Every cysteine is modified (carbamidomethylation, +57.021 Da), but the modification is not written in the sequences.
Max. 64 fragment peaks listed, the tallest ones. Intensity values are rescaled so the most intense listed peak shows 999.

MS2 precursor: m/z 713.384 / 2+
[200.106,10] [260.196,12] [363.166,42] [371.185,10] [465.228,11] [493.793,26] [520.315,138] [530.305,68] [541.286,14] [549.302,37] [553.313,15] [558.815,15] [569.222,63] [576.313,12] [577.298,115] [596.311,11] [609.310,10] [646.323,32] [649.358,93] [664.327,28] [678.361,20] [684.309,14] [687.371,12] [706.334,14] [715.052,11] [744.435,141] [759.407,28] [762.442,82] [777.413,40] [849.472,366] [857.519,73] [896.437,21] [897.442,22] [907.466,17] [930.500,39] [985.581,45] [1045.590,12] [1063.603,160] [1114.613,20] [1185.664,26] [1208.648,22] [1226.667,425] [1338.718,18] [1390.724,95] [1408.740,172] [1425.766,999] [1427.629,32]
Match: AQYK[+86.0368]SIEPYLK (fairly confident, 90%)
Modifications: hydroxyisobutyrylation on K4 | Formula: C67H104N14O20 | Calculated mass: 1424.7551 Da | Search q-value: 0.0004 | Protein: Succinate dehydrogenase [ubiquinone] iron-sulfur subunit, mitochondrial (Sdhb, Q9CQA3) | Species: Mus musculus | Measured neutral mass: 1424.753 Da | Cleavage: one end was not made by the enzyme
Marked peaks: 260.196 -> y2 | 520.315 -> y4 | 649.358 -> y5 | 762.442 -> y6 | 849.472 -> y7 | 1063.603 -> y8 | 1226.667 -> y9 | 200.106 -> b2 | 363.166 -> b3 | 577.298 -> b4 | 664.327 -> b5 | 777.413 -> b6 | 744.435 -> y6-H2O | 1045.590 -> y8-H2O | 1208.648 -> y9-H2O | 646.323 -> b5-H2O | 759.407 -> b6-H2O | 549.302 -> a4 | 1425.766 -> p

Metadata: The sample derives from Mus musculus. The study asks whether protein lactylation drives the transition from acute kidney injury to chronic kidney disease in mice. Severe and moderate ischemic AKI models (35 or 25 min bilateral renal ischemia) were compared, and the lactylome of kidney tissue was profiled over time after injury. Conditions of this sample: material: kidney. Proteins were digested with trypsin. Recorded on timsTOF Pro. Fragment peaks have been charge-reduced to 1+ wherever their charge could be determined.